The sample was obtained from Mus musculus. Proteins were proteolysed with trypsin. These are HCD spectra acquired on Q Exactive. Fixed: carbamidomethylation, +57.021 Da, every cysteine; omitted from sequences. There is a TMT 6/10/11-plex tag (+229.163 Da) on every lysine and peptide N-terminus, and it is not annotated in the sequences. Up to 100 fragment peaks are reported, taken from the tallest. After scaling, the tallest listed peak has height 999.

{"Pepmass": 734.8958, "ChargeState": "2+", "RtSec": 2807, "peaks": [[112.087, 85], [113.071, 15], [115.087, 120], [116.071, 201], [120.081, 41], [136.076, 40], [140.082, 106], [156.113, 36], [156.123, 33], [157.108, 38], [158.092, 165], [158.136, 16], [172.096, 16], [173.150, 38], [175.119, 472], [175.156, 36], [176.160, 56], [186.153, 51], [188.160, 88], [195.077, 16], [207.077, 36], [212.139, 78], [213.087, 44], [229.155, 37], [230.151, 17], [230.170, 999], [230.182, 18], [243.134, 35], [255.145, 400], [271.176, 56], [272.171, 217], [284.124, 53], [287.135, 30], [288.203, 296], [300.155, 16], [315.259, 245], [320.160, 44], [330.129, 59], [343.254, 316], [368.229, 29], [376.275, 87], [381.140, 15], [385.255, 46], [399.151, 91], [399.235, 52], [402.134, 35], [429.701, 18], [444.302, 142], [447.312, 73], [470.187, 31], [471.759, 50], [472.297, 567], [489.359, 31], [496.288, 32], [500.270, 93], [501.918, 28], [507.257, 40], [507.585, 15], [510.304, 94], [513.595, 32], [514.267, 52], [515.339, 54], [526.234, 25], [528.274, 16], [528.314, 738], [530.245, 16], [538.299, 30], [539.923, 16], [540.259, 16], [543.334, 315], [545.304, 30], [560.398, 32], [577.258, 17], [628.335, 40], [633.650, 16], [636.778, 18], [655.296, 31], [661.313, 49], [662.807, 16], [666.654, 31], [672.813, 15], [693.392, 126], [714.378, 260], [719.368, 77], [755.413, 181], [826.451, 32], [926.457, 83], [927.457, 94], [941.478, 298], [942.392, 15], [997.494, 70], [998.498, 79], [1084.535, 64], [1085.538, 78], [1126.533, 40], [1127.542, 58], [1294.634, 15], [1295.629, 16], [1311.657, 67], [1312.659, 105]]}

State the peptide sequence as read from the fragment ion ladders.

Neutral mass 1467.777 Da (precursor m/z 734.8958, 2+).

With water plus a proton (19.018) as the starting point, the y ladder from the C-terminus reads:
y1 175.119: +156.101 = R
y2 272.171: +97.052 = P
y3 385.255: +113.084 = L/I
y4 528.314: +143.059 = E(+14.02)
y 714.378: +186.064 = a gap that may be W, or A + D, or E + G (this step gives no order)
y 926.457: +212.079 = a gap that may be D + P (this step gives no order)
y 997.494: +71.037 = A
y 1126.533: +129.039 = E
The gap from the last y ion to the whole peptide (MH+) is 342.25, which corresponds to L/I with the terminal +229.16

Take a proton (1.007) as the start and read the b series from the N-terminus:
b1 343.254: +342.247 = L/I with the terminal +229.16
b2 472.297: +129.043 = E
b3 543.334: +71.037 = A
b5 755.413: +212.079 = a gap that may be D + P (this step gives no order)
b6 826.451: +71.038 = A
b7 941.478: +115.027 = D
b8 1084.535: +143.057 = E(+14.02)
The gap from the last b ion to the whole peptide (MH+, less water) is 366.24, which corresponds to a gap that this step does not resolve

Combined: LEA<gap 212.079>ADE[Methyl]LPR. These steps give only the mass of each gap. L stands for leucine or isoleucine, which have the same mass.

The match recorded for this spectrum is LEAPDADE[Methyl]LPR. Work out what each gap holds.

PD weighs 212.080, for the gap of 212.079.
The whole peptide comes to 1467.777 Da, against 1467.777 measured.

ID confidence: 0.90
Interpreted peaks: y1 +R = 175.12, y2 +P = 272.17, y3 +L = 385.26, y4 +E[Methyl] = 528.31, y6 +AD = 714.38, y8 +PD = 926.46, y9 +A = 997.49, y10 +E = 1126.53, b1 +L = 343.25, b2 +E = 472.30, b3 +A = 543.33, b5 +PD = 755.41, b6 +A = 826.45, b7 +D = 941.48, b8 +E[Methyl] = 1084.54, y1-18 = 157.11, y1-17 = 158.09, y2-17 = 255.15, y3-17 = 368.23, y4-18 = 510.30, a1 = 315.26, a2 = 444.30, a3 = 515.34, internal PD = 213.09, internal APD = 284.12, internal ADE[Methyl] = 330.13, internal PDAD = 399.15, internal PDADE[Methyl]L = 655.30, immonium R-17 = 112.09, tag ion = 230.17, y8 iso1 = 927.46, y9 iso1 = 998.50, b8 iso1 = 1085.54